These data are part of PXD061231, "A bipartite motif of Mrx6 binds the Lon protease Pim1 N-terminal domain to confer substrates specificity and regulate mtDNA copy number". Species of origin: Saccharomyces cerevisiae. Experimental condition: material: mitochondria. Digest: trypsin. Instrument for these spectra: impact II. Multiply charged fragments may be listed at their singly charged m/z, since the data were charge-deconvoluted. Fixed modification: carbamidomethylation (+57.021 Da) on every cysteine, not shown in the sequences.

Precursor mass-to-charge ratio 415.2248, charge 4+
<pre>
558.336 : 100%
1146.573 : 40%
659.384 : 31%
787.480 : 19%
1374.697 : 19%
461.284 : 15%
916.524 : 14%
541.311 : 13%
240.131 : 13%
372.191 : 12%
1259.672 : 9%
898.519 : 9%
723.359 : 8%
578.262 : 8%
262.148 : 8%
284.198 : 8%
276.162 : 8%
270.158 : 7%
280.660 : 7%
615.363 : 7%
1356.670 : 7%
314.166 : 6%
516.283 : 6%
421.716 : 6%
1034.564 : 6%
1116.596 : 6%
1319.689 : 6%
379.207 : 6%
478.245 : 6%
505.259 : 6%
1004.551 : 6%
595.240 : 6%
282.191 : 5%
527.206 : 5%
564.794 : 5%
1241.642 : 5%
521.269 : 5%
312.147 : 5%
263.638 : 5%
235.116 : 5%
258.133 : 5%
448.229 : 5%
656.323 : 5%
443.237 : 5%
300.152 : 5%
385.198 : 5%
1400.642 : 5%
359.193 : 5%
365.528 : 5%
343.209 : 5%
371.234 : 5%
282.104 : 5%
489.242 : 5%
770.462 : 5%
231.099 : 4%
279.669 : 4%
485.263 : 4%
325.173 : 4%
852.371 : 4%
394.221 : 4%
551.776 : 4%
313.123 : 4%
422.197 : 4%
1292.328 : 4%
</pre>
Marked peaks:
* 276.162 = y2 +TR
* 461.284 = y4 +GK
* 558.336 = y5 +P
* 279.669 = y5^2
* 659.384 = y6 +T
* 787.480 = y7 +K
* 916.524 = y8 +E
* 516.283 = y9^2 +D
* 1146.573 = y10 +D
* 1259.672 = y11 +I
* 1374.697 = y12 +D
* 723.359 = y13^2 +A
* 284.198 = b3 +LVA
* 541.311 = y5-NH3
* 770.462 = y7-NH3
* 898.519 = y8-H2O
* 564.794 = y10-H2O^2
* 1241.642 = y11-H2O
* 1356.670 = y12-H2O
* 359.193 = int(EKT)
Top hit: LVADIDDEKTPGKTR (confidence 0.99)
Error: +1.1 ppm
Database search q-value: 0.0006
Residues the ladder does not order: L1-V2, G12-K13, T14-R15